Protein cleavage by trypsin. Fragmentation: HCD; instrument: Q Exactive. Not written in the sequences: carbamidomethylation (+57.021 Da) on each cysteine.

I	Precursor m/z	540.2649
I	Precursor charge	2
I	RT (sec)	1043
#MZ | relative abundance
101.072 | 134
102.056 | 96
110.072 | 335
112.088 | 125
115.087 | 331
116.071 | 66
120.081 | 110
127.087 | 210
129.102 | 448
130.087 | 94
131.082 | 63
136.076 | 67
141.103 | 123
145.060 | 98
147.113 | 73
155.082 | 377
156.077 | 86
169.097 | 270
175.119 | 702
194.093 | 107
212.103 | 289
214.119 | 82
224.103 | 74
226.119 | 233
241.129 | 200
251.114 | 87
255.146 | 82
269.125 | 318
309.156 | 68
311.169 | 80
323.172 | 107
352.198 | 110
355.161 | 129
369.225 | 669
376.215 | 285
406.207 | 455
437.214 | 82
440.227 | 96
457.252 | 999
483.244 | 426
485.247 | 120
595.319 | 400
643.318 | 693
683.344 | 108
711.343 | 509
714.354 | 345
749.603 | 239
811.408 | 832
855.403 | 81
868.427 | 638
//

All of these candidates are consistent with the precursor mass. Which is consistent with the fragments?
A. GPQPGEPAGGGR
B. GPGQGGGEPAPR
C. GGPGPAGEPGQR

C fits best.

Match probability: 99%
Peak annotations: {"101.072": "imm. Q", "102.056": "imm. E", "112.088": "imm. R-NH3", "127.087": "int GP-CO", "141.103": "int PA-CO", "155.082": "int GP", "169.097": "int PA", "175.119": "y(1)", "194.093": "b(3)-H2O", "212.103": "b(3)", "226.119": "int GPA", "241.129": "a(4)", "251.114": "b(4)-H2O", "269.125": "b(4)", "309.156": "int GPGP", "323.172": "int PGPA", "355.161": "int PAGE", "406.207": "y(8)^2", "437.214": "b(6)", "440.227": "y(4)-NH3", "457.252": "y(4)", "483.244": "y(10)^2", "643.318": "y(6)", "714.354": "y(7)", "811.408": "y(8)", "868.427": "y(9)"}